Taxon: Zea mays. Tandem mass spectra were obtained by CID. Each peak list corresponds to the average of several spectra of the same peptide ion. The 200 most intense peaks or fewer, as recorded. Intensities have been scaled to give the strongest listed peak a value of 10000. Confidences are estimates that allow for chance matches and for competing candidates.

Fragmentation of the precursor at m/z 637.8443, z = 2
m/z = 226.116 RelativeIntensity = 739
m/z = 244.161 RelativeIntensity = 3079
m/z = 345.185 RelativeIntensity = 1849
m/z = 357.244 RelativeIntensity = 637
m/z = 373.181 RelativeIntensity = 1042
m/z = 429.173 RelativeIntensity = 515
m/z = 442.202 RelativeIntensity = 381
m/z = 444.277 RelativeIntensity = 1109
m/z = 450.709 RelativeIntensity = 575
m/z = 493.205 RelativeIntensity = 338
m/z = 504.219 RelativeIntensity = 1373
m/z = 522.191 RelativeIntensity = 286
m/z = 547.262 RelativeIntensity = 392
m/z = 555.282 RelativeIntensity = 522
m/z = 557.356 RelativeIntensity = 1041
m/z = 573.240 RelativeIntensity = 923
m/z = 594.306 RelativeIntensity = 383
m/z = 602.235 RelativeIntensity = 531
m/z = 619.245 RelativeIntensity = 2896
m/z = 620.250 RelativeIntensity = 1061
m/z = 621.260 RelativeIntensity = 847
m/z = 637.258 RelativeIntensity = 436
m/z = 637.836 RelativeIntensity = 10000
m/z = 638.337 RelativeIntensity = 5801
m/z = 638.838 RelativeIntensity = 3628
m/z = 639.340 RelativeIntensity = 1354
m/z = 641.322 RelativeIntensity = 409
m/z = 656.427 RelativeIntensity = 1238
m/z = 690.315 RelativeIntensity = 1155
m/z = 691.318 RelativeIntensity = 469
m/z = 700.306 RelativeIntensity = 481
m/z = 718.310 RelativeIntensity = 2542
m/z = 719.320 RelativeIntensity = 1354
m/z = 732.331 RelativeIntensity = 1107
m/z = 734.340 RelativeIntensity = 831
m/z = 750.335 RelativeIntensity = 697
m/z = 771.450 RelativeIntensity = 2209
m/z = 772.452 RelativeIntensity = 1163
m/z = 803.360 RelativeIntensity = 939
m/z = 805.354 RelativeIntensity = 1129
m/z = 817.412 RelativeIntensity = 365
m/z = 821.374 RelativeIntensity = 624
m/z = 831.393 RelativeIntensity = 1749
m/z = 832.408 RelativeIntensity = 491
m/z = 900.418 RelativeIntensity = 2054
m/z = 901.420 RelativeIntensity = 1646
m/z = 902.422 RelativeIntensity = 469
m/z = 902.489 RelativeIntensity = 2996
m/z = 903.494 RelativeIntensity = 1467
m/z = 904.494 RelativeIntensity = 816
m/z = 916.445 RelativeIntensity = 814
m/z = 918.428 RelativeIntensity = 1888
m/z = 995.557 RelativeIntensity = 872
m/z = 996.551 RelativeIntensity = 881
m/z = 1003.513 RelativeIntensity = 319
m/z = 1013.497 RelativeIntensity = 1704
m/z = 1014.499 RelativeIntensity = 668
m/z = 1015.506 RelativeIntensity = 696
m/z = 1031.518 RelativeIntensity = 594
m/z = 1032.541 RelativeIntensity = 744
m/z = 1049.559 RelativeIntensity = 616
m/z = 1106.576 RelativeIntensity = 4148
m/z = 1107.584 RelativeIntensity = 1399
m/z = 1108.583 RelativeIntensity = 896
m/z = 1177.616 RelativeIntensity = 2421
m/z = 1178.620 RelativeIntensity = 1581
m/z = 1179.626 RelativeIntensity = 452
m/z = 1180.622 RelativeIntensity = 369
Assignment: PAGFMDVISIPK
Conf.: 0.99
Monoisotopic mass: 1273.6740 Da
Explained intensity: 85%
Taxon: Zea mays
Order not fixed by the main ion series: P11-K12
Assignments: 244.16 = y2+, 357.24 = y3+, 444.28 = y4+, 557.36 = y5+, 656.43 = y6+, 771.45 = y7+, 902.49 = y8+, 1049.56 = y9+, 1106.58 = y10+, 1177.62 = y11+, 226.12 = b3+, 373.18 = b4+, 504.22 = b5+, 619.25 = b6+, 718.31 = b7+, 831.39 = b8+, 918.43 = b9+, 1031.52 = b10+, 1032.54 = y9-NH3+, 700.31 = b7-H2O+, 900.42 = b9-H2O+, 1013.50 = b10-H2O+, 345.19 = a4+, 690.32 = a7+, 1003.51 = a10+, 637.84 = precursor++, 493.21 = int FMDV, 620.25 = b6+ M+1, 621.26 = b6+ M+2, 638.34 = precursor++ M+1, 638.84 = precursor++ M+2, 639.34 = precursor++ M+3, 691.32 = a7+ M+1, 719.32 = b7+ M+1, 772.45 = y7+ M+1, 832.41 = b8+ M+1, 901.42 = b9-H2O+ M+1, 902.42 = b9-H2O+ M+2, 903.49 = y8+ M+1, 904.49 = y8+ M+2, 1014.50 = b10-H2O+ M+1, 1015.51 = b10-H2O+ M+2, 1107.58 = y10+ M+1, 1108.58 = y10+ M+2, 1178.62 = y11+ M+1, 1179.63 = y11+ M+2, 1180.62 = y11+ M+3